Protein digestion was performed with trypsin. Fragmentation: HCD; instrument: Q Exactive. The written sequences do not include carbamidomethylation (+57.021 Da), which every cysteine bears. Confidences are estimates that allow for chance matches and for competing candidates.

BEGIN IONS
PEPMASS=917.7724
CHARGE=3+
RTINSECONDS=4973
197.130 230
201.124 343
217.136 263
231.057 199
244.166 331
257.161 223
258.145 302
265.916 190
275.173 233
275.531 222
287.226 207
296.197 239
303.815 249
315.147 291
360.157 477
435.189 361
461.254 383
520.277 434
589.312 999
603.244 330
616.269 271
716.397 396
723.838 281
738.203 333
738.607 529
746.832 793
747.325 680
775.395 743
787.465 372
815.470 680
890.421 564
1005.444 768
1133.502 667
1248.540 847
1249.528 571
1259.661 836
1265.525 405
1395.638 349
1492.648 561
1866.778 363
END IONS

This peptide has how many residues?
Length: 23 residues.

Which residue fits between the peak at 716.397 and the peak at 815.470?
A gap of 99.073 fits valine (V), residue mass 99.068.

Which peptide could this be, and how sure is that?
IKDYPVVSIEDPFDQDDWGAWQK
Conf.: 0.99

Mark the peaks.
m/z 197.130: internal PV
m/z 201.124: internal SI
m/z 257.161: y2-H2O
m/z 258.145: y2-NH3
m/z 275.173: y2
m/z 296.197: internal PVV
m/z 315.147: internal WQ
m/z 360.157: internal DPF
m/z 461.254: y3
m/z 520.277: b4
m/z 589.312: y5
m/z 603.244: internal PFDQD
m/z 716.397: b6
m/z 746.832: y12++
m/z 775.395: y6
m/z 815.470: b7
m/z 890.421: y7
m/z 1005.444: y8
m/z 1133.502: y9
m/z 1248.540: y10
m/z 1259.661: b11
m/z 1492.648: y12

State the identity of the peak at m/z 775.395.
Assignment for m/z 775.395: y6, i.e. the last 6 residues (WGAWQK), charge 1+.

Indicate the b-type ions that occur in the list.
b4, b6, b7 and b11.

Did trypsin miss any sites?
1; cleavage was missed after K2.